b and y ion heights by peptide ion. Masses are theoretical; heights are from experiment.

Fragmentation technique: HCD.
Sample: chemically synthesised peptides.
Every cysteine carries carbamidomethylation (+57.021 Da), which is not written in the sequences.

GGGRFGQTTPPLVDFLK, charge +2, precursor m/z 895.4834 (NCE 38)
- mz 522.292 abund 1000 <y4>
- mz 862.417 abund 804 <b9>
- mz 1383.702 abund 624 <b14>
- mz 147.113 abund 603 <y1>
- mz 407.265 abund 407 <y3>
- mz 260.197 abund 298 <y2>
- mz 585.307 abund 199 <b12++>
- mz 528.765 abund 193 <b11++>
- mz 1169.606 abund 158 <b12>
- mz 761.369 abund 146 <b8>
- mz 928.550 abund 133 <y8>
- mz 480.238 abund 129 <b10++>
- mz 660.321 abund 121 <b7>
- mz 1268.675 abund 52 <b13>
- mz 328.173 abund 49 <b4>
- mz 831.497 abund 48 <y7>
- mz 1530.770 abund 46 <b15>

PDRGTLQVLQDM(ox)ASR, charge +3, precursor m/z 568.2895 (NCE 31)
- mz 384.704 abund 1000 <b7++>
- mz 723.309 abund 850 <y6>
- mz 768.400 abund 794 <b7>
- mz 867.468 abund 608 <b8>
- mz 836.393 abund 481 <y7>
- mz 595.250 abund 463 <y5>
- mz 434.238 abund 359 <b8++>
- mz 640.341 abund 300 <b6>
- mz 935.461 abund 178 <y8>
- mz 480.223 abund 147 <y4>
- mz 980.552 abund 132 <b9>
- mz 418.700 abund 101 <y7++>
- mz 333.188 abund 90 <y3>
- mz 527.257 abund 84 <b5>
- mz 175.119 abund 71 <y1>
- mz 490.780 abund 57 <b9++>
- mz 362.158 abund 53 <y6++>
- mz 532.264 abund 53 <y9++>
- mz 320.674 abund 47 <b6++>
- mz 262.151 abund 29 <y2>
- mz 369.188 abund 29 <b3>

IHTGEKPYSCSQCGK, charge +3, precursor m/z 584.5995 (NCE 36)
- mz 251.150 abund 1000 <b2>
- mz 1086.434 abund 947 <y9>
- mz 826.318 abund 571 <y7>
- mz 364.165 abund 346 <y3>
- mz 579.255 abund 294 <y5>
- mz 751.324 abund 260 <y13++>
- mz 739.286 abund 253 <y6>
- mz 989.382 abund 235 <y8>
- mz 204.134 abund 197 <y2>
- mz 543.721 abund 161 <y9++>
- mz 147.113 abund 127 <y1>
- mz 607.768 abund 106 <y10++>
- mz 700.800 abund 96 <y12++>
- mz 492.223 abund 67 <y4>
- mz 352.198 abund 54 <b3>
- mz 1260.568 abund 46 <b11>
- mz 538.262 abund 46 <b5>
- mz 587.271 abund 36 <b10++>
- mz 1214.529 abund 33 <y10>

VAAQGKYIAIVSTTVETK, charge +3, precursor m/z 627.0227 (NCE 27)
- mz 765.399 abund 1000 <y7>
- mz 902.509 abund 599 <b9>
- mz 864.467 abund 583 <y8>
- mz 1015.594 abund 317 <b10>
- mz 451.758 abund 301 <b9++>
- mz 678.367 abund 268 <y6>
- mz 508.300 abund 177 <b10++>
- mz 171.113 abund 177 <b2>
- mz 854.978 abund 168 <y16++>
- mz 577.319 abund 155 <y5>
- mz 977.551 abund 126 <y9>
- mz 718.388 abund 123 <b7>
- mz 831.472 abund 118 <b8>
- mz 248.160 abund 99 <y2>
- mz 476.271 abund 98 <y4>
- mz 1048.589 abund 85 <y10>
- mz 890.496 abund 85 <y17++>
- mz 147.113 abund 65 <y1>
- mz 557.835 abund 61 <b11++>
- mz 416.240 abund 60 <b8++>
- mz 377.203 abund 60 <y3>
- mz 370.208 abund 56 <b4>
- mz 242.150 abund 49 <b3>
- mz 432.737 abund 46 <y8++>
- mz 819.459 abund 42 <y15++>
- mz 555.325 abund 39 <b6>
- mz 755.430 abund 34 <y14++>
- mz 1114.662 abund 24 <b11>
- mz 489.279 abund 18 <y9++>
- mz 383.203 abund 18 <y7++>
- mz 359.698 abund 16 <b7++>
- mz 1161.672 abund 11 <y11>
- mz 427.230 abund 10 <b5>
- mz 1324.736 abund 9 <y12>
- mz 702.398 abund 8 <b14++>
- mz 339.687 abund 6 <y6++>

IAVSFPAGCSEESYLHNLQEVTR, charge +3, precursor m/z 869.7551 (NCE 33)
- mz 1045.484 abund 1000 <y18++>
- mz 185.128 abund 771 <b2>
- mz 996.522 abund 456 <y8>
- mz 859.463 abund 359 <y7>
- mz 961.439 abund 248 <y16++>
- mz 1109.606 abund 212 <y9>
- mz 996.958 abund 178 <y17++>
- mz 632.336 abund 176 <y5>
- mz 1359.702 abund 161 <y11>
- mz 745.420 abund 161 <y6>
- mz 284.197 abund 159 <b3>
- mz 1119.514 abund 135 <b11>
- mz 504.278 abund 125 <y4>
- mz 175.119 abund 121 <y1>
- mz 375.235 abund 117 <y3>
- mz 371.229 abund 107 <b4>
- mz 1119.018 abund 106 <y19++>
- mz 1272.670 abund 105 <y10>
- mz 276.167 abund 88 <y2>
- mz 1488.744 abund 80 <y12>
- mz 498.765 abund 71 <y8++>
- mz 852.913 abund 65 <y14++>
- mz 932.928 abund 65 <y15++>
- mz 1162.534 abund 63 <y20++>
- mz 1704.819 abund 46 <y14>
- mz 1617.787 abund 44 <y13>
- mz 680.354 abund 40 <y11++>
- mz 518.297 abund 35 <b5>
- mz 988.465 abund 35 <b18++>
- mz 744.876 abund 28 <y12++>
- mz 555.307 abund 26 <y9++>
- mz 1212.068 abund 22 <y21++>
- mz 809.397 abund 21 <y13++>
- mz 1921.871 abund 19 <y16>
- mz 1248.557 abund 14 <b12>
- mz 1992.908 abund 13 <y17>
- mz 1864.849 abund 12 <y15>
- mz 1247.587 abund 11 <y22++>
- mz 636.838 abund 11 <y10++>

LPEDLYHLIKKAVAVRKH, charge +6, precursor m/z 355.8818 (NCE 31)
- mz 156.077 abund 1000 <y1>
- mz 610.378 abund 457 <y5>
- mz 455.214 abund 294 <b4>
- mz 780.484 abund 215 <y7>
- mz 709.447 abund 177 <y6>
- mz 390.746 abund 175 <y7++>
- mz 346.229 abund 143 <y9+++>
- mz 454.793 abund 140 <y8++>
- mz 539.341 abund 135 <y4>
- mz 305.693 abund 127 <y5++>
- mz 211.144 abund 125 <b2>
- mz 467.305 abund 118 <y12+++>
- mz 421.619 abund 108 <y11+++>
- mz 355.227 abund 105 <y6++>
- mz 340.187 abund 68 <b3>
- mz 440.273 abund 66 <y3>
- mz 631.925 abund 64 <y11++>
- mz 518.841 abund 59 <y9++>
- mz 908.579 abund 54 <y8>
- mz 575.383 abund 46 <y10++>
- mz 521.660 abund 37 <y13+++>
- mz 383.924 abund 34 <y10+++>
- mz 270.174 abund 14 <y4++>

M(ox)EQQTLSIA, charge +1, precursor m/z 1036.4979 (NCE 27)
- mz 634.250 abund 1000 <b5>
- mz 533.202 abund 944 <b4>
- mz 405.144 abund 880 <b3>
- mz 747.334 abund 772 <b6>
- mz 834.366 abund 486 <b7>
- mz 277.085 abund 401 <b2>
- mz 947.450 abund 178 <b8>
- mz 632.361 abund 124 <y6>
- mz 760.420 abund 56 <y7>
- mz 504.303 abund 23 <y5>
- mz 290.171 abund 20 <y3>
- mz 403.255 abund 15 <y4>
- mz 203.139 abund 11 <y2>

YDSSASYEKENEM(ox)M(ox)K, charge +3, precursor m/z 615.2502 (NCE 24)
- mz 783.327 abund 1000 <y13++>
- mz 840.840 abund 413 <y14++>
- mz 279.098 abund 349 <b2>
- mz 739.811 abund 191 <y12++>
- mz 696.294 abund 180 <y11++>
- mz 660.776 abund 166 <y10++>
- mz 366.130 abund 53 <b3>
- mz 617.260 abund 42 <y9++>
- mz 471.207 abund 23 <y7++>
- mz 407.159 abund 21 <y6++>
- mz 813.312 abund 19 <y6>
- mz 684.269 abund 17 <y5>
- mz 535.728 abund 16 <y8++>
- mz 524.199 abund 12 <b5>
- mz 570.226 abund 12 <y4>
- mz 453.162 abund 9 <b4>
- mz 941.407 abund 9 <y7>
- mz 294.148 abund 9 <y2>
- mz 441.184 abund 8 <y3>
- mz 147.113 abund 6 <y1>

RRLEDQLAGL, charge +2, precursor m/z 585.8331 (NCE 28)
- mz 670.363 abund 1000 <b5>
- mz 491.775 abund 687 <b8++>
- mz 335.685 abund 651 <b5++>
- mz 501.303 abund 449 <y5>
- mz 520.286 abund 410 <b9++>
- mz 456.257 abund 393 <b7++>
- mz 399.714 abund 316 <b6++>
- mz 189.123 abund 220 <y2>
- mz 260.160 abund 148 <y3>
- mz 555.336 abund 140 <b4>
- mz 132.102 abund 94 <y1>
- mz 426.294 abund 42 <b3>
- mz 616.330 abund 37 <y6>
- mz 373.245 abund 33 <y4>
- mz 982.543 abund 30 <b8>
- mz 911.506 abund 26 <b7>

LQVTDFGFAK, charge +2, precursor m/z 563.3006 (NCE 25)
- mz 884.451 abund 1000 <y8>
- mz 242.150 abund 916 <b2>
- mz 785.383 abund 414 <y7>
- mz 341.218 abund 143 <b3>
- mz 506.759 abund 123 <y9++>
- mz 569.308 abund 116 <y5>
- mz 684.335 abund 74 <y6>
- mz 1012.510 abund 71 <y9>
- mz 147.113 abund 56 <y1>
- mz 557.293 abund 45 <b5>
- mz 422.240 abund 44 <y4>
- mz 218.150 abund 28 <y2>
- mz 393.195 abund 21 <y7++>
- mz 442.266 abund 18 <b4>
- mz 365.218 abund 14 <y3>